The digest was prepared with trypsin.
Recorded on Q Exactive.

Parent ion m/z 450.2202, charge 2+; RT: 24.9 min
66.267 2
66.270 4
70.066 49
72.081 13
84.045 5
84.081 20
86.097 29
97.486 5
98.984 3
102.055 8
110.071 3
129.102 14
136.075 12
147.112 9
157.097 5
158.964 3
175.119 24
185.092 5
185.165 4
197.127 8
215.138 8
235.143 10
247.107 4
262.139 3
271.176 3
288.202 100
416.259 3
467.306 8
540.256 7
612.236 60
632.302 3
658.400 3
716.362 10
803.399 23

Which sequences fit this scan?
[Gln->pyro-Glu]-QRDNDIR [95%]

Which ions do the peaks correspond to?
175.119 is y1; 288.202 is y2; 632.302 is y5; 612.236 is b5; 271.176 is y2-NH3; 84.045 is a1; 86.097 is imm. L/I

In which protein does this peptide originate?
Protein MRH1 (MRH1, Q12117), residues 195 to 201.

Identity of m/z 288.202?
The signal at m/z 288.202 corresponds to y2, namely the last 2 residues (IR), charge 1+.

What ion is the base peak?
The peak at m/z 288.202 comes from y2, that is, the last 2 residues (IR), charge 1+.